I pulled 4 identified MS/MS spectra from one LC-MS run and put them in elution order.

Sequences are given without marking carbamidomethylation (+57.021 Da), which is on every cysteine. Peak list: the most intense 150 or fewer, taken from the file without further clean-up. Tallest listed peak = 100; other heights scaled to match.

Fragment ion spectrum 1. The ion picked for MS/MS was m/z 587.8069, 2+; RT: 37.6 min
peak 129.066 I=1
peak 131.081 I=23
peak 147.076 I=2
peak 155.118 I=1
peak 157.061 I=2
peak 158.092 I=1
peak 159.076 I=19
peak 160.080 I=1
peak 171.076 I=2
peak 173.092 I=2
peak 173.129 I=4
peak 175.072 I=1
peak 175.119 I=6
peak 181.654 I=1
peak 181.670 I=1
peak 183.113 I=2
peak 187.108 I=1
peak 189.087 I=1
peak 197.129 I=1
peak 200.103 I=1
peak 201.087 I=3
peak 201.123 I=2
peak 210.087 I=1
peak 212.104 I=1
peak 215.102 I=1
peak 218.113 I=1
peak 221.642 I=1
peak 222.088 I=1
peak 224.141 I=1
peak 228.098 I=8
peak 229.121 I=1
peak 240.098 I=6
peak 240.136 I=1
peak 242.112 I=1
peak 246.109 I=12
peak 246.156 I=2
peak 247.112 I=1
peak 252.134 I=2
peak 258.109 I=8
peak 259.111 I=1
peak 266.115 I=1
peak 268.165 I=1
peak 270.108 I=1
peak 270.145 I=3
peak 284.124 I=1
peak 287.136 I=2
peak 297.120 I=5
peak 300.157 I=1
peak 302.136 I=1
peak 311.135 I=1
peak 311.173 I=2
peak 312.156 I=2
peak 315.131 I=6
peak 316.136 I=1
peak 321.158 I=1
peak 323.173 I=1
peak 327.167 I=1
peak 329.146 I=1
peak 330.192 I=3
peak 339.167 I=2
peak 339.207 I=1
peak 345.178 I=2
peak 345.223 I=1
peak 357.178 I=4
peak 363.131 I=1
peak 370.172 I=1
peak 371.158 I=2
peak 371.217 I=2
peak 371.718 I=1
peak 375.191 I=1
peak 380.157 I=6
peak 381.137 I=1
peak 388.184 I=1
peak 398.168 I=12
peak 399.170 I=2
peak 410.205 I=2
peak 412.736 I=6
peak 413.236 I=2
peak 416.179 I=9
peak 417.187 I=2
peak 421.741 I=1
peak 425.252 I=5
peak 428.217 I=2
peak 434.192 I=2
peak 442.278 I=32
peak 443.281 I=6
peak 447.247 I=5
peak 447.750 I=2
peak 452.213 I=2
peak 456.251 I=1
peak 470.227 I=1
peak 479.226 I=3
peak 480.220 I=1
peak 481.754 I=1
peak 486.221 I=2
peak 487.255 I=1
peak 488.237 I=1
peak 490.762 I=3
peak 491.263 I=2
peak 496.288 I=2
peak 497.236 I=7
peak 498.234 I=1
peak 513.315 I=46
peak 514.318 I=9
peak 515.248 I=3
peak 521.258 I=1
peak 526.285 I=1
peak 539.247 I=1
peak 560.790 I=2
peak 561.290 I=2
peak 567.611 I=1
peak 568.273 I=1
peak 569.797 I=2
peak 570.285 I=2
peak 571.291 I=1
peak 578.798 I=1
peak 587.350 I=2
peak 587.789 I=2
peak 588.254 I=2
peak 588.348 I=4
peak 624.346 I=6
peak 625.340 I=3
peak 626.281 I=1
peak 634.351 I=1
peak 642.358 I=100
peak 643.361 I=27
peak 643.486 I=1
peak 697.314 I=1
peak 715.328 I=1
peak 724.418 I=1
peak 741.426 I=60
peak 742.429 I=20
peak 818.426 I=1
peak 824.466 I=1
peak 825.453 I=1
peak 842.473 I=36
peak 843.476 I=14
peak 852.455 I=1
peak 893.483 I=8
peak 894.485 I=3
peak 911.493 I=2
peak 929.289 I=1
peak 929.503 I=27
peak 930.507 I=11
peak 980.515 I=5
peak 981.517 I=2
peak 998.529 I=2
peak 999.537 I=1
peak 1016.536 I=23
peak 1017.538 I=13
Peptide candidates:
- SASSTVEAPVAR (almost certain, 99%)
Labelled peaks: y1 (175.119), y2 (246.156), y3 (345.223), y4 (442.278), y5 (513.315), y6 (642.358), y7 (741.426), y7 2+ (371.217), y8 (842.473), y8 2+ (421.741), y9 (929.503), y10 (1016.536), b2 (159.076), b3 (246.109), b5 (434.192), y1-NH3 (158.092), y4-NH3 (425.252), y5-NH3 (496.288), y6-H2O (624.346), y8-H2O (824.466), y8-NH3 (825.453), y8-H2O 2+ (412.736), y9-H2O (911.493), y9-H2O 2+ (456.251), y10-H2O (998.529), b3-H2O (228.098), b4-H2O (315.131), b5-H2O (416.179), b6-H2O (515.248), b8-H2O (715.328), a2 (131.081), a3 (218.113), precursor-H2O 2+ (578.798), SS-CO internal (147.076), SS-H2O internal (157.061), ST-H2O internal (171.076), EA-CO internal (173.092), TV-CO internal (173.129), SS internal (175.072), TV-H2O internal (183.113), ST internal (189.087), PV internal (197.129), EA internal (201.087), TV internal (201.123), VE internal (229.121), APV internal (268.165), VEA internal (300.157), b2 13C (160.080), b3 13C (247.112), b4-H2O 13C (316.136), y7 2+ 13C (371.718), y8-H2O 2+ 13C (413.236), y4 13C (443.281), y5 13C (514.318), y6 13C (643.361), y7 13C (742.429), y8 13C (843.476), y9 13C (930.507), y10-H2O 13C (999.537), y10 13C (1017.538)

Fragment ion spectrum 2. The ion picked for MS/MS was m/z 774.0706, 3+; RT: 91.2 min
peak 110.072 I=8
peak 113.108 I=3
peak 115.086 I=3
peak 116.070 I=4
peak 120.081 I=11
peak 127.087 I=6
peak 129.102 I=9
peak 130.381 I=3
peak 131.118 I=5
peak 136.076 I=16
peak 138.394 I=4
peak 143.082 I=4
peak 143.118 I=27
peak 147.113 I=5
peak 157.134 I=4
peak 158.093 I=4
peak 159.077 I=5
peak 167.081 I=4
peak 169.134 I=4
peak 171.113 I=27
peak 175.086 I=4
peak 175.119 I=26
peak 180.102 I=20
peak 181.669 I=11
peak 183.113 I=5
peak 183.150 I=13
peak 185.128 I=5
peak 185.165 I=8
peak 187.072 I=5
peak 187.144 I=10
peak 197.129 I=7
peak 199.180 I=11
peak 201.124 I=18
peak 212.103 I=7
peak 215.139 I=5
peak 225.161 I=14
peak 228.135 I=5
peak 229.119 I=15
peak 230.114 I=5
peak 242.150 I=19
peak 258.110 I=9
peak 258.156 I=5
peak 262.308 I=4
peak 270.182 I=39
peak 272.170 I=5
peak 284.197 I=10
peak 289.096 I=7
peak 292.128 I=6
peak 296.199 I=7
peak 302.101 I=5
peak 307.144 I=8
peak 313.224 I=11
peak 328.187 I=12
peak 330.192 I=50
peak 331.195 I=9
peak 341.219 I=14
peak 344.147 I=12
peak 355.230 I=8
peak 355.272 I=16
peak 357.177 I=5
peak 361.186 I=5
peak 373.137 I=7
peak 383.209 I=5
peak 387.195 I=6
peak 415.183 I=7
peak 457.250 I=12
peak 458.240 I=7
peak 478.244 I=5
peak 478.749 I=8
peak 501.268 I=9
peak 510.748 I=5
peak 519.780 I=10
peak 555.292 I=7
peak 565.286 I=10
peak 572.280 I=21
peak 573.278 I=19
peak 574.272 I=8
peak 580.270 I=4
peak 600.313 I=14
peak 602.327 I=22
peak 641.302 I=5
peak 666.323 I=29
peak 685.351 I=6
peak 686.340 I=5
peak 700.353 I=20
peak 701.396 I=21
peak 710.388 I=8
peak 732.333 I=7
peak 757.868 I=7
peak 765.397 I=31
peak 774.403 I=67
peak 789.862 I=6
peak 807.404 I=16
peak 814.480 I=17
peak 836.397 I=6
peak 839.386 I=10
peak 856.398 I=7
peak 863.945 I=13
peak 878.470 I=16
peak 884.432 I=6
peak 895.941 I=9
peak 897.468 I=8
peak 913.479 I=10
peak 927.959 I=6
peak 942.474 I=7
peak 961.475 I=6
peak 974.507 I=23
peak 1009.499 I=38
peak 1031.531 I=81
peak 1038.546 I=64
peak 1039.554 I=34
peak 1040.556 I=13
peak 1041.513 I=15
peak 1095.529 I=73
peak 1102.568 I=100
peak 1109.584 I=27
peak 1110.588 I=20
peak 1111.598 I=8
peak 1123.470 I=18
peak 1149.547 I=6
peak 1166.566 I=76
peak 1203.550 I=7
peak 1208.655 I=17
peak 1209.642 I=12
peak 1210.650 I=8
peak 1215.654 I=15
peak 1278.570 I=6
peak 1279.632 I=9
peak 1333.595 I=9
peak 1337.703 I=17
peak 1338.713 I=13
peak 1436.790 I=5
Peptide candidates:
- VAADADLDLVEVAPNARPPVCK (almost certain, 99%)
Labelled peaks: y1 (147.113), y2 (307.144), y5 (600.313), y9 (1038.546), y9 2+ (519.780), y10 (1109.584), y10 2+ (555.292), y11 (1208.655), y12 (1337.703), y13 (1436.790), b2 (171.113), b3 (242.150), b4 (357.177), b9 (884.432), y1-H2O (129.102), y19-NH3 2+ (1031.531), y21-NH3 2+ (1102.568), a2 (143.118), AAD internal (258.110), DAD internal (302.101), DLV internal (328.187), DLD internal (344.147), ADAD internal (373.137), DADL internal (415.183), y9 13C (1039.554), y9 13C2 (1040.556), y10 13C (1110.588), y10 13C2 (1111.598), y12 13C (1338.713)
Likely also present: VGLIAGCLVTSGVM[+15.9949]R [z=2] - y1 (175.119), b3 (270.182), y4 (478.244), y6 (666.323), y7 (765.397), y8 (878.470), y10 (1095.529), y11 (1166.566)

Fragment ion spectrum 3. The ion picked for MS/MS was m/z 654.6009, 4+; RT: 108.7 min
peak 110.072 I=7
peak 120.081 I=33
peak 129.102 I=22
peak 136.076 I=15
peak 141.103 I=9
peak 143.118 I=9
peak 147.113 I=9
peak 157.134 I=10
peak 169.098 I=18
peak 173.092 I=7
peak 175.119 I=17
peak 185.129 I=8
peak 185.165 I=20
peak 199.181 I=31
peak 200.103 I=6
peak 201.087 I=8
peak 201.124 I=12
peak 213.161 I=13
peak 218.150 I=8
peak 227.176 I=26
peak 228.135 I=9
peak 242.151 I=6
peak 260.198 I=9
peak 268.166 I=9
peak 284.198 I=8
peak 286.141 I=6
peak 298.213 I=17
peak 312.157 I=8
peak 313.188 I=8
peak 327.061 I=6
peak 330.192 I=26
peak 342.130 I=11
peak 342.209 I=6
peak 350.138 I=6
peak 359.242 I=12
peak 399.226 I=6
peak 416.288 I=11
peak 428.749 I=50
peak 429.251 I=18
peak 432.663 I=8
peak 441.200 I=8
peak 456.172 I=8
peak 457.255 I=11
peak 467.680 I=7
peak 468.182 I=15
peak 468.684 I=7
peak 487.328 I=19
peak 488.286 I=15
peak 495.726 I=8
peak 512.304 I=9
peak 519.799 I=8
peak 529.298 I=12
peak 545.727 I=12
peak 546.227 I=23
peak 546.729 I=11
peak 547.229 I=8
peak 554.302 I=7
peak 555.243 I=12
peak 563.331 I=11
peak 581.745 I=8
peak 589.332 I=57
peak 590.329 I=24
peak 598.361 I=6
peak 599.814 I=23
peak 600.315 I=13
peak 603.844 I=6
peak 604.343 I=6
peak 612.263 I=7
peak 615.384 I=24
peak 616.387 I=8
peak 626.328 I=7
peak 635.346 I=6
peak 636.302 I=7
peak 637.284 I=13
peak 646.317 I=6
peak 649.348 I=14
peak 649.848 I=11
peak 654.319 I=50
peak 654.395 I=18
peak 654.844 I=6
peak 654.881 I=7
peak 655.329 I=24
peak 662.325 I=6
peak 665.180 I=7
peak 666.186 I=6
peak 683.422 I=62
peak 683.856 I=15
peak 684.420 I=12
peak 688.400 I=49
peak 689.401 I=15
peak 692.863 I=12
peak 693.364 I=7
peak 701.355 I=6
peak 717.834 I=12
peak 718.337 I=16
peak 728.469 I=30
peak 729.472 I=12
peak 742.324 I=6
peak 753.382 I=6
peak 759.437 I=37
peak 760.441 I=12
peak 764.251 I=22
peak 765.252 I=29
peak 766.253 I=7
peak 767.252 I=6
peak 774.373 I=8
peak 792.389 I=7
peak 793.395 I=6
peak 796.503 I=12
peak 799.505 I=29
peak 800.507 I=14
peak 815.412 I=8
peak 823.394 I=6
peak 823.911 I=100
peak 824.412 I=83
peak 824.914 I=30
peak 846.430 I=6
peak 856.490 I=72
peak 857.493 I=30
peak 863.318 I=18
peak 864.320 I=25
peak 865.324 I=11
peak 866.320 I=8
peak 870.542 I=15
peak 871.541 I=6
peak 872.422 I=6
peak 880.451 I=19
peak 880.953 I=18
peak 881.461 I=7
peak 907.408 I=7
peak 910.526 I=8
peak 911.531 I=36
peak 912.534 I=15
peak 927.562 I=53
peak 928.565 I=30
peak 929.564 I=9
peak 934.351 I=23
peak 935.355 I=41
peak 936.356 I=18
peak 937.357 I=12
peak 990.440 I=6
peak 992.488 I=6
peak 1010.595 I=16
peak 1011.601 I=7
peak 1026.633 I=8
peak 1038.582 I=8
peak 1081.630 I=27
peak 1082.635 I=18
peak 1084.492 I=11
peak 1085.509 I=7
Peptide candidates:
- IVAAAHPHLQCVSFDLPAVTEIAR (almost certain, 99%)
Labelled peaks: y1 (175.119), y3 (359.242), y4 (488.286), y5 (589.332), y6 (688.400), y7 (759.437), y8 (856.490), y8 2+ (428.749), y23 4+ (626.328), b2 (213.161), b3 (284.198), b6 (563.331), b8 2+ (399.226), b9 (910.526), b10 (1038.582), b10 2+ (519.799), b11 2+ (599.814), b12 2+ (649.348), b13 2+ (692.863), b15 2+ (823.911), b16 2+ (880.451), b13-H2O 2+ (683.856), a2 (185.165), a10 (1010.595), VAA internal (242.151), PAV internal (268.166), VAAA internal (313.188), SFD internal (350.138), immonium H (110.072), immonium F (120.081), y8 2+ 13C (429.251), b11 2+ 13C (600.315), b12 2+ 13C (649.848), y6 13C (689.401), b13 2+ 13C (693.364), y7 13C (760.441), b15 2+ 13C (824.412), b15 2+ 13C2 (824.914), y8 13C (857.493), b16 2+ 13C (880.953), b16 2+ 13C2 (881.461), a10 13C (1011.601)

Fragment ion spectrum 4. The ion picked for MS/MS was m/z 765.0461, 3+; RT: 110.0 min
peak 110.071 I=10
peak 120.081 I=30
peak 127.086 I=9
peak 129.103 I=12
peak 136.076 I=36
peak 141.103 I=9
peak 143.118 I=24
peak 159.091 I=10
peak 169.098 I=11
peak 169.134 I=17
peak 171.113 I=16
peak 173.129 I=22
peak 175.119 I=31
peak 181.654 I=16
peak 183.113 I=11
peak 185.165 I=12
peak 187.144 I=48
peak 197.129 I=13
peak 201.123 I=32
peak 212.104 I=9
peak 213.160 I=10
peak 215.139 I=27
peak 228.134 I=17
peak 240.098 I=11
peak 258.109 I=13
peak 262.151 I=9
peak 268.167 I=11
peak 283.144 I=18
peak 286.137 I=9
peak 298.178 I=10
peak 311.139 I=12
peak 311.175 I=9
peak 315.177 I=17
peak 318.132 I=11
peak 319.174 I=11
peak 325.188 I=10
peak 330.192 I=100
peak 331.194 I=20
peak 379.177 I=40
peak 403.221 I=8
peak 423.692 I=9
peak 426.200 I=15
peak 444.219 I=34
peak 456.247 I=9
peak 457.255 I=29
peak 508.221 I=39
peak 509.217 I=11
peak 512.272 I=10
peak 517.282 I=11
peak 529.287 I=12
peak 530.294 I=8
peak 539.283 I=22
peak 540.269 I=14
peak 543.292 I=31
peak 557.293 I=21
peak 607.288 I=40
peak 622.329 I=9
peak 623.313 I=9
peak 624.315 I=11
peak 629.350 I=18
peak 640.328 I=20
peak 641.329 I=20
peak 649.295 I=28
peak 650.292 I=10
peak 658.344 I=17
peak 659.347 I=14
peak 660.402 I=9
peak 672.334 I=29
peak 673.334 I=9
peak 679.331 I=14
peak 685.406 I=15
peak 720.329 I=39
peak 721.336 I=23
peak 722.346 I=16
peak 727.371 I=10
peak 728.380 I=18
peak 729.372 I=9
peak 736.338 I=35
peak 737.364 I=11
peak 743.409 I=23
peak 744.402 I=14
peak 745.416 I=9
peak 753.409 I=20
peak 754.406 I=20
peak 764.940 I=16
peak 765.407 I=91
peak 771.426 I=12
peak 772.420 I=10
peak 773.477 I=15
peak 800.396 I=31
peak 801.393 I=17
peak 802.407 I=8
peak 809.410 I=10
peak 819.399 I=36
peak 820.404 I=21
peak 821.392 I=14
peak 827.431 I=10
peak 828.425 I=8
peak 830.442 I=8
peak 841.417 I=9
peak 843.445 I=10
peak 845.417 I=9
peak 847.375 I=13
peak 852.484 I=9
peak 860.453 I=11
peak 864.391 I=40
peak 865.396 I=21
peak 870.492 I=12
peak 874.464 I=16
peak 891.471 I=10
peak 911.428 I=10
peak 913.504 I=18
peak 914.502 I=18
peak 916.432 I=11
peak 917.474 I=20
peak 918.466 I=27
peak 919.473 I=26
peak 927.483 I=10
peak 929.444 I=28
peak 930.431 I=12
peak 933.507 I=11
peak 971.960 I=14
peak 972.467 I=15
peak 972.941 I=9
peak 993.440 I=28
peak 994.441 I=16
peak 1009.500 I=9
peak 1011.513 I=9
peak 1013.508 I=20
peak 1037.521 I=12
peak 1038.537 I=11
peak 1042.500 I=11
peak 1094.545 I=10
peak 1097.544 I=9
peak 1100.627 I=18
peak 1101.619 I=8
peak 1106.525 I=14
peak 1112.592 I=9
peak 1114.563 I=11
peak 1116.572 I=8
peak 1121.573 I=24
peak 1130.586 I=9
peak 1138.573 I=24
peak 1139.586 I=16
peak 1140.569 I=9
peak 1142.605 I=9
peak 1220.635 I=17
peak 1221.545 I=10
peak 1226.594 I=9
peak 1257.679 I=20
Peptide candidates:
- TLDNLTIVTTDLEQEVEGM[+15.9949]R (almost certain, 99%)
Labelled peaks: y1 (175.119), y3 (379.177), y4 (508.221), y5 (607.288), y6 (736.338), y7 (864.391), y8 (993.440), y9 (1106.525), y10 (1221.545), b2 (215.139), b5 (557.293), b6 (658.344), b7 (771.426), b8 (870.492), y3-CH4SO (315.177), y4-CH4SO (444.219), y5-CH4SO (543.292), y6-CH4SO (672.334), y7-CH4SO (800.396), y7-NH3 (847.375), y7-H2O 2+ (423.692), b2-H2O (197.129), b4-H2O (426.200), b5-H2O (539.283), b5-NH3 (540.269), b6-H2O (640.328), b7-H2O (753.409), b7-NH3 (754.406), b8-H2O (852.484), a2 (187.144), TTD internal (318.132), LDNL internal (456.247), b6 13C (659.347), y6-CH4SO 13C (673.334), y7-CH4SO 13C (801.393), y7 13C (865.396), y8 13C (994.441)

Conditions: Species sampled: Mycobacterium tuberculosis H37Rv. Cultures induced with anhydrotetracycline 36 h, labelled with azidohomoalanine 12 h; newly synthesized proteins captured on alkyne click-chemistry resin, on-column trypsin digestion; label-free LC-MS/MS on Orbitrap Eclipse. Digestion: trypsin. MS instrument: Orbitrap Eclipse.